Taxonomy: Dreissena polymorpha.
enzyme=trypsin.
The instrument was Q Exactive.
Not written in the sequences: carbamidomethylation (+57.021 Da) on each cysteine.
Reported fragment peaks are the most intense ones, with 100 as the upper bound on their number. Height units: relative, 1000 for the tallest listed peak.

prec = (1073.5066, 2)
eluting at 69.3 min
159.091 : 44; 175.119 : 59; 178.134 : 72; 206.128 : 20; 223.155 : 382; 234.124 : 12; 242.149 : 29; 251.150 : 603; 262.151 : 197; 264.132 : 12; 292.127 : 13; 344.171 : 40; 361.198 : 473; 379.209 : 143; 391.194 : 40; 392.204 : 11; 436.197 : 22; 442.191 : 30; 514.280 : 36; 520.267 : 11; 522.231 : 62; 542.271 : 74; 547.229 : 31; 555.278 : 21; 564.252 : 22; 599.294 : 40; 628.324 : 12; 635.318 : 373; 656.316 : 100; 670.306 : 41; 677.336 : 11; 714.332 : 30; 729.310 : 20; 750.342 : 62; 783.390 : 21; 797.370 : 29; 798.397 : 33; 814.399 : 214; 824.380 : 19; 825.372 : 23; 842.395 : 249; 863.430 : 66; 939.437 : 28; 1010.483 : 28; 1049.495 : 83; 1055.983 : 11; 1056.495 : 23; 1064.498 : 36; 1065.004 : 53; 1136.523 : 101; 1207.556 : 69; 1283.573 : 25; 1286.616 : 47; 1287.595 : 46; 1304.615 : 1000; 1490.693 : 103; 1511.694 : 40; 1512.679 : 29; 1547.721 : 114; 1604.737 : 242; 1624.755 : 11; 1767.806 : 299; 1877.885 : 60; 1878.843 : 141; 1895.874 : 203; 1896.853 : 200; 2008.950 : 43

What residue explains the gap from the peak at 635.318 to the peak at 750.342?
The step is 115.024; aspartate (D) has residue mass 115.027 and matches it.

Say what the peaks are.
175.119 → y1
262.151 → y2
391.194 → y3
522.231 → y4
635.318 → y5
750.342 → y6
863.430 → y7
1049.495 → y9
1136.523 → y10
1207.556 → y11
1304.615 → y12
1490.693 → y13
1547.721 → y14
1604.737 → y15
1767.806 → y16
1895.874 → y17
2008.950 → y18
251.150 → b2
379.209 → b3
542.271 → b4
599.294 → b5
656.316 → b6
842.395 → b7
939.437 → b8
1010.483 → b9
1283.573 → b12
1511.694 → b14
1286.616 → y12-H2O
1287.595 → y12-NH3
1878.843 → y17-NH3
361.198 → b3-H2O
824.380 → b7-H2O
825.372 → b7-NH3
223.155 → a2
514.280 → a4
628.324 → a6
814.399 → a7
1064.498 → precursor-H2O²⁺
1065.004 → precursor-NH3²⁺
242.149 → LQ internal
264.132 → QY-CO internal
292.127 → QY internal
442.191 → PASGE internal
555.278 → PASGEI internal
159.091 → W immonium

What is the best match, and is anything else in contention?
HLQYGGWPASGEIDIMESR (prob. 99%)

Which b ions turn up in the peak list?
b2, b3, b4, b5, b6, b7, b8, b9, b12 and b14.

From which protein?
GH16 domain-containing protein (DPMN_188878, A0A9D4DRI8), residues 284 to 302.